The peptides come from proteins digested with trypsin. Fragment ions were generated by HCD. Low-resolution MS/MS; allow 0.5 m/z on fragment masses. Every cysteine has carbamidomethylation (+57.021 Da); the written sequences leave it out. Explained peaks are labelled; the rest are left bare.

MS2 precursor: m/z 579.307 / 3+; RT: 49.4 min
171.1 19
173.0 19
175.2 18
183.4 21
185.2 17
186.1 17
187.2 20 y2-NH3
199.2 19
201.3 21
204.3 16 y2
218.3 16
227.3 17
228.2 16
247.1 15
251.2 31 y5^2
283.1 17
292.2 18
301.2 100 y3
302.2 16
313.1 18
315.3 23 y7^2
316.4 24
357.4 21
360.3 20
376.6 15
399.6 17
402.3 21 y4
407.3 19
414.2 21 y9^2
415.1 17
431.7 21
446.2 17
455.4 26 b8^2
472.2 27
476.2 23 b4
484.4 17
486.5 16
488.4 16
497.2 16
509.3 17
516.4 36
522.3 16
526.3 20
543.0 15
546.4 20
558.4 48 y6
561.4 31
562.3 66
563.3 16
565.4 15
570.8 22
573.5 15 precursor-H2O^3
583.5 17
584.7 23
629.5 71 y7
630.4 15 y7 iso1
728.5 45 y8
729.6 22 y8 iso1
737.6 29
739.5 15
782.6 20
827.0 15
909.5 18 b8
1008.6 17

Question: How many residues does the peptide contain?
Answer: 17 amino acid residues.

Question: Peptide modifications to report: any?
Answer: Yes, specifically oxidation on M2.

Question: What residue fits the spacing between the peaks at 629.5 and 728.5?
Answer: Spacing 99.0 -> valine (V), residue mass 99.1.

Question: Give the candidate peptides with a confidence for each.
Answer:
1) AM(+15.99)KEFGTQVVAGVTPGK	99%

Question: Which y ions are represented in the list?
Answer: y2, y3, y4, y5, y6, y7, y8 and y9.